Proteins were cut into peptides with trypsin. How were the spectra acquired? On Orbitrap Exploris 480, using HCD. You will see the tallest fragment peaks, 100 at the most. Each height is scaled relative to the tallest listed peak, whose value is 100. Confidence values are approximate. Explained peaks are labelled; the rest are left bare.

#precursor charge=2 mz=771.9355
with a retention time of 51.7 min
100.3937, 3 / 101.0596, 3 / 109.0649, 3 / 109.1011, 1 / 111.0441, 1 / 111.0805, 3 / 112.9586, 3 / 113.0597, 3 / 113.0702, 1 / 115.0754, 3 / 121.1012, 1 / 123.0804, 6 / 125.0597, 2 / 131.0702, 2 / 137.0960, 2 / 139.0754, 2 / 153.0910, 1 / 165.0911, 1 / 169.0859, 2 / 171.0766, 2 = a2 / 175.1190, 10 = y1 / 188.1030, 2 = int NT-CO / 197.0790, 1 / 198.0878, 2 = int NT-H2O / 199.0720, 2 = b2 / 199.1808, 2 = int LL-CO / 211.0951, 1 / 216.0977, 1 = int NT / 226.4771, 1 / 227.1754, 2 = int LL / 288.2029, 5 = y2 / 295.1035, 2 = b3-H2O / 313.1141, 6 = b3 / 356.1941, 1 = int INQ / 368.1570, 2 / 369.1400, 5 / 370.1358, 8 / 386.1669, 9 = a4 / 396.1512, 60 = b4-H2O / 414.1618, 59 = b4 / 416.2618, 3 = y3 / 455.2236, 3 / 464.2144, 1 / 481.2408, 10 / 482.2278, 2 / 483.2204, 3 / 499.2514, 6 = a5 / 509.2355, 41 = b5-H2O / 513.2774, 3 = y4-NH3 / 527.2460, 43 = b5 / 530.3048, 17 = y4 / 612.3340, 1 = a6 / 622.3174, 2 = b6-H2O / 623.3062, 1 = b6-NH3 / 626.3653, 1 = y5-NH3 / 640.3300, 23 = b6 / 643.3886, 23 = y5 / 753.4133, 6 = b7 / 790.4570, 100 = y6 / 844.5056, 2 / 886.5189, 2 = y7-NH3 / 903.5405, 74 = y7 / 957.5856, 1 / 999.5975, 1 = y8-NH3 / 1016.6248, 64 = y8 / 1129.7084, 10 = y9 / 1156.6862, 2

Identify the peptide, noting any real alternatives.
* [Gln->pyro-Glu]-QSNTLLIFINQIR (confidence 99%)

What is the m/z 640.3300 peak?
The signal at m/z 640.3300 corresponds to b6, namely the first 6 residues (QSNTLL), charge 1+.

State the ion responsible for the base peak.
The peak at m/z 790.4570 is y6: the last 6 residues (FINQIR), charge 1+.